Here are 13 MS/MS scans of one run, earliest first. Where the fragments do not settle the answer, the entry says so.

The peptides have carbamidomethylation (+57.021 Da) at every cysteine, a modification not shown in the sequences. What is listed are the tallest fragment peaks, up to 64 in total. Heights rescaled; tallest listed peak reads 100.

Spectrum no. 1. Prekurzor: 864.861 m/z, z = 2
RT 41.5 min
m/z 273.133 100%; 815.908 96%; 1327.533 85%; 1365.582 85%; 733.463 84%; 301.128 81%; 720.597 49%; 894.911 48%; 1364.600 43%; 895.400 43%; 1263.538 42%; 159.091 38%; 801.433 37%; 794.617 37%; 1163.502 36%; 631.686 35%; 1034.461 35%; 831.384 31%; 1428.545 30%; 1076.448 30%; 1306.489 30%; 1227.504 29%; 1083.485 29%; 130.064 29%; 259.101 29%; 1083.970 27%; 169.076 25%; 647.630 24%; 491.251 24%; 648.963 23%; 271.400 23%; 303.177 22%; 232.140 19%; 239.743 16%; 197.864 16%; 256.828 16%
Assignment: NWTTSEDEM(+15.99)QSTQR - 75%
Ion assignments:
303.177 y2
491.251 y4
895.400 y7
1327.533 y11
301.128 b2
1263.538 y11-CH4SO
273.133 a2
159.091 W immonium

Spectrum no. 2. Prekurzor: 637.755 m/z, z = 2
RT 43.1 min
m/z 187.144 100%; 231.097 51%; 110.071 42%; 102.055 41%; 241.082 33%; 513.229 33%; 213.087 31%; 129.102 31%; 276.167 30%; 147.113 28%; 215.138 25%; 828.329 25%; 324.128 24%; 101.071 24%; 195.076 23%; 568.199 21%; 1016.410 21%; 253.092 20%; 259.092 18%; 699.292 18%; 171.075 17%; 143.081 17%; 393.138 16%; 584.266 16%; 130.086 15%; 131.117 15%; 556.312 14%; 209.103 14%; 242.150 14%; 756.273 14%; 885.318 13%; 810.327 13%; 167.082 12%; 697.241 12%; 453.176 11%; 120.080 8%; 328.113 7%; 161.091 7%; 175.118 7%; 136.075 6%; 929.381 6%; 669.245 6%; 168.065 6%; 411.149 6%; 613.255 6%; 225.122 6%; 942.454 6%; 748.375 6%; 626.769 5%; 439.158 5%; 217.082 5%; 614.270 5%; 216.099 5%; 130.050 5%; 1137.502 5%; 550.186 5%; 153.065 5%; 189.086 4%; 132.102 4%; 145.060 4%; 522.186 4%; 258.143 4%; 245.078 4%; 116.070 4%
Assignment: EESTEDAHDEL - 99%
PTMs: none; Chemical formula: C50H75N13O26; Source protein: HSP90B (MEDL_30224, A0A8S3SEB5); Residues: 420-430
Ion assignments:
132.102 y1
513.229 y4
584.266 y5
699.292 y6
828.329 y7
929.381 y8
1016.410 y9
259.092 b2
810.327 y7-H2O
241.082 b2-H2O
328.113 b3-H2O
102.055 a1
231.097 a2
324.128 internal-DAH
439.158 internal-DAHD
110.071 H immonium

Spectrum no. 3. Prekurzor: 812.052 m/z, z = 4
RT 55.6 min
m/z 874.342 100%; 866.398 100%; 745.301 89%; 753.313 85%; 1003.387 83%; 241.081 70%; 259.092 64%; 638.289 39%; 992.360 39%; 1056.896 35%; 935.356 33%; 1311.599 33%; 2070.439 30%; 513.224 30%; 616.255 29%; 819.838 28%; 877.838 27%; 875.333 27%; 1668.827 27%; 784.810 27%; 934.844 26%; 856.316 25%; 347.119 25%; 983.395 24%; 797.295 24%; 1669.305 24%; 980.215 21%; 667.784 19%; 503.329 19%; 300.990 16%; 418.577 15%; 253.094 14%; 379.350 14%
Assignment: unknown

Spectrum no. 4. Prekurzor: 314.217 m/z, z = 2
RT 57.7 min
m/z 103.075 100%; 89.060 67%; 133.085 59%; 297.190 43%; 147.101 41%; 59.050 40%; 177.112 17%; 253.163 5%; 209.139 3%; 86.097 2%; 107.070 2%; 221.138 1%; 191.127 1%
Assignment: unknown

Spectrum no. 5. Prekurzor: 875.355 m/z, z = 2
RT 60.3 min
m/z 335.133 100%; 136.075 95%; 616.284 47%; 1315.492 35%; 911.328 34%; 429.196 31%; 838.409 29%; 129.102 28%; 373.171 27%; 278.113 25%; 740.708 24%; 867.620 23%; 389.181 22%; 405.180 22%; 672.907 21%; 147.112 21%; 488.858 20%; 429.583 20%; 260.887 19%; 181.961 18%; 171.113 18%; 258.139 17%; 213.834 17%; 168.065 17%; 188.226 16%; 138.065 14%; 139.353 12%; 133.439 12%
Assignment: no confident match

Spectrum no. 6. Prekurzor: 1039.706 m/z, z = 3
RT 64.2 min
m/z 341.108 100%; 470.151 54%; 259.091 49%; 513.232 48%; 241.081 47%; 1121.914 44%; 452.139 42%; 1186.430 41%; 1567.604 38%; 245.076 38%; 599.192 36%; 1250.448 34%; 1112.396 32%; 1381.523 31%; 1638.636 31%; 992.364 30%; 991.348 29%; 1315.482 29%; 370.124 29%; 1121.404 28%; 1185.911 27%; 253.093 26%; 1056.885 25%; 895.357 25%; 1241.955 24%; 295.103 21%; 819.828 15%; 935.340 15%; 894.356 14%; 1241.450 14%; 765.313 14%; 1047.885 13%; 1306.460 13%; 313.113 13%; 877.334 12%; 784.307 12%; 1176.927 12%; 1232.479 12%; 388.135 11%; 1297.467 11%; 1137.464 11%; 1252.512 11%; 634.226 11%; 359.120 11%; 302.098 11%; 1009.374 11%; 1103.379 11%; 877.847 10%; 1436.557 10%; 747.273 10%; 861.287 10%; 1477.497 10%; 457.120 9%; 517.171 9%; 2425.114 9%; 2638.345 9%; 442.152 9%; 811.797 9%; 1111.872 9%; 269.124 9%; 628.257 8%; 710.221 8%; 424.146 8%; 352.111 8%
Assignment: no confident match

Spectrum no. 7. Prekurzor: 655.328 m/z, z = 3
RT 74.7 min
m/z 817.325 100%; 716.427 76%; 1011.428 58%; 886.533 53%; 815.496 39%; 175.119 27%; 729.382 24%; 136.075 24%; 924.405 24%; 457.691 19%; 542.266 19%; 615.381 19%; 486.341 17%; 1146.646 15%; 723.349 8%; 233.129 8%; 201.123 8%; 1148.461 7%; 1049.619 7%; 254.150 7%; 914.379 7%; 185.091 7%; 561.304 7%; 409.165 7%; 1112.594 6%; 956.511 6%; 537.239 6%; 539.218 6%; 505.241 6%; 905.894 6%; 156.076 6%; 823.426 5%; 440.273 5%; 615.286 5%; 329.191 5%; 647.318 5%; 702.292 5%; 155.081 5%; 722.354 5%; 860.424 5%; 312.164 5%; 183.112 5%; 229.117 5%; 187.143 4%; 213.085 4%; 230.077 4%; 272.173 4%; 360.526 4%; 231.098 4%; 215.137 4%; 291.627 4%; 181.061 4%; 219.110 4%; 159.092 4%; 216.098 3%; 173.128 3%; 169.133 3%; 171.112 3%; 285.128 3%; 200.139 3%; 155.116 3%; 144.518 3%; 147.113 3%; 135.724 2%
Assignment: unknown

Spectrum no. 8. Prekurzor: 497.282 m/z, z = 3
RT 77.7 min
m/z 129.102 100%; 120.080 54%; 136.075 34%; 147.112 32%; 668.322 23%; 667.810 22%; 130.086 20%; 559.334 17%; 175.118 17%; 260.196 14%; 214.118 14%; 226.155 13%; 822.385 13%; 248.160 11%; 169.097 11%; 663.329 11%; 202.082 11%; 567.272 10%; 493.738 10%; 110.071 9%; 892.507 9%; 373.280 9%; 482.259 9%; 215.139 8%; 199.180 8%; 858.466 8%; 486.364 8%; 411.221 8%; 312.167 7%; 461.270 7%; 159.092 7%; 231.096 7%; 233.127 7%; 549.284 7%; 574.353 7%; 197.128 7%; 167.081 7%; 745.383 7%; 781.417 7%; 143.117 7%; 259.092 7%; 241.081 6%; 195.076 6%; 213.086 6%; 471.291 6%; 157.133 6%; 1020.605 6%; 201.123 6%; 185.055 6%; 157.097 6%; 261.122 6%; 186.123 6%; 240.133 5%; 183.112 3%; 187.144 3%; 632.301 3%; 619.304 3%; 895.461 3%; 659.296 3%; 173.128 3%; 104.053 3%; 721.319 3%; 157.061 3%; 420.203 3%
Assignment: EELPKENYIILK at M+1 - 90%
PTMs: none; Chemical formula: C69H113N15O21
Ion assignments:
147.112 y1
260.196 y2
373.280 y3
187.144 y3²⁺
486.364 y4
892.507 y7
1020.605 y8
559.334 y9²⁺
259.092 b2
129.102 y1-H2O
130.086 y1-NH3
241.081 b2-H2O
231.096 a2
632.301 internal-PKENY
745.383 internal-PKENYI
136.075 Y immonium

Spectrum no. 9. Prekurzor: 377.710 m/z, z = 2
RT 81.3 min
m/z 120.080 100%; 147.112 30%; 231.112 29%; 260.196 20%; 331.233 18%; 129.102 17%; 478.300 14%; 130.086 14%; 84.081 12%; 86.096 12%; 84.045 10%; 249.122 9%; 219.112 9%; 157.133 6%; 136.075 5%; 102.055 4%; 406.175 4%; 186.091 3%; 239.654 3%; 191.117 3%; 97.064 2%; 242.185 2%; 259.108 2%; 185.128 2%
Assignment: unidentified

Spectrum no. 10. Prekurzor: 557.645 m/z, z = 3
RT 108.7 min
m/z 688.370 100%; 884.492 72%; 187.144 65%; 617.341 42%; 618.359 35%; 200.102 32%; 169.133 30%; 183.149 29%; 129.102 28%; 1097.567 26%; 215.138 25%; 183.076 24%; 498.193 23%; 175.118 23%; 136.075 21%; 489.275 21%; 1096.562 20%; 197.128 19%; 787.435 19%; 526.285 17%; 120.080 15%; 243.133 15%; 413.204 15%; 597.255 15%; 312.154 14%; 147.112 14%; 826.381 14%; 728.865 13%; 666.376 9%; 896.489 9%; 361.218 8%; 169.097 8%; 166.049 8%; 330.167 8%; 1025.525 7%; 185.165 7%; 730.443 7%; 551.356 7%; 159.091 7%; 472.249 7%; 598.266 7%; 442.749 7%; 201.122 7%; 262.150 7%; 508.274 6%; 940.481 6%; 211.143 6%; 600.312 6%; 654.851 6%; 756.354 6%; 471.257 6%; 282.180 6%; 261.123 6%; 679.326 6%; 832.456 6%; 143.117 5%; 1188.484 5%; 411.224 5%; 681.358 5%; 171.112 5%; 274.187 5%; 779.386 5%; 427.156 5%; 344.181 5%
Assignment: no peptide assigned

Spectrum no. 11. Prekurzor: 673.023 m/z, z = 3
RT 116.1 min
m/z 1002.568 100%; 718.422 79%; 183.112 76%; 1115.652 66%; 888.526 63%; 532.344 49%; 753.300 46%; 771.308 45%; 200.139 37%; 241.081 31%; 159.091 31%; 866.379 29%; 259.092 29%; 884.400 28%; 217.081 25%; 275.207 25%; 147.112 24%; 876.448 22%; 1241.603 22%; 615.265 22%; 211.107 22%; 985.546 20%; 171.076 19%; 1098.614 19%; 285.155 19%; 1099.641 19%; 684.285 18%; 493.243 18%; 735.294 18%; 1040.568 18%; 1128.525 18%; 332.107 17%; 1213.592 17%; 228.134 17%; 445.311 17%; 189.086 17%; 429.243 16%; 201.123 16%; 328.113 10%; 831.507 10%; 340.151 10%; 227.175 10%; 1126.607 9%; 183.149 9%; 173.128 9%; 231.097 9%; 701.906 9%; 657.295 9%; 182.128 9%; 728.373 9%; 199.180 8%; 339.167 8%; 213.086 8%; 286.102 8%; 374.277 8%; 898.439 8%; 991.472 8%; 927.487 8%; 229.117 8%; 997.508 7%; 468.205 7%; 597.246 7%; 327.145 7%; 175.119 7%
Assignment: no peptide assigned

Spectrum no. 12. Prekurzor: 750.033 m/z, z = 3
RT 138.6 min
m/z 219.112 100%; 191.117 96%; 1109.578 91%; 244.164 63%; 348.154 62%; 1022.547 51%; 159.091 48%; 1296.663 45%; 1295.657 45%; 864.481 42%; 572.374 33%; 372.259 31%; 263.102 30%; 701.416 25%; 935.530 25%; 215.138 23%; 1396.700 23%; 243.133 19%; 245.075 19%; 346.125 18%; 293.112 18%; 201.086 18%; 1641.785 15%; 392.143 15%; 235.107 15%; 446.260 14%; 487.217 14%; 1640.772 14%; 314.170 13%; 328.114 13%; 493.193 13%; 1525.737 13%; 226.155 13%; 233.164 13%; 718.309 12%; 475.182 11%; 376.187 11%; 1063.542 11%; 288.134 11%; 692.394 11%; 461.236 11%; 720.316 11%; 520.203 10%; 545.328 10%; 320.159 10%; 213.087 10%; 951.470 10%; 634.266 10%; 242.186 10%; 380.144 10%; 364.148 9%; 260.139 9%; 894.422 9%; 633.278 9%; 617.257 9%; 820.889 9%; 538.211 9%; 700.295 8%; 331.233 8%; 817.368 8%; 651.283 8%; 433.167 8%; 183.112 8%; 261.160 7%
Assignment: not identified

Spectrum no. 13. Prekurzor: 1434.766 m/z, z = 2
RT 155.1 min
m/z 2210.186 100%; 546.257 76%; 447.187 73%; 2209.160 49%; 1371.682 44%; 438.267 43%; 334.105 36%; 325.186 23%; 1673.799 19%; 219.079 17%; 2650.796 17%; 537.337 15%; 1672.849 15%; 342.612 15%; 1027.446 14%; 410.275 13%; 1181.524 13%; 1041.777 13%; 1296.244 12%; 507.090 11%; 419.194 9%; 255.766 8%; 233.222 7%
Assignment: M(+15.99)ADLVIPGGILVITSPYTFLEEFTPK at M+1 - 90%
PTMs: oxidation on M1; Chemical formula: C135H211N27O39S
Ion assignments:
1371.682 y11
1672.849 y14
2209.160 y20
219.079 b2
334.105 b3
447.187 b4
546.257 b5
419.194 a4
325.186 internal-IPGG
438.267 internal-PGGIL
537.337 internal-PGGILV

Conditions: Sample organism: Mytilus edulis. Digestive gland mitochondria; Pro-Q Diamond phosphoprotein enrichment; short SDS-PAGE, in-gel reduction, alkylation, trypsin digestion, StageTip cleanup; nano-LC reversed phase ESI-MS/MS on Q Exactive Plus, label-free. Protease used: trypsin.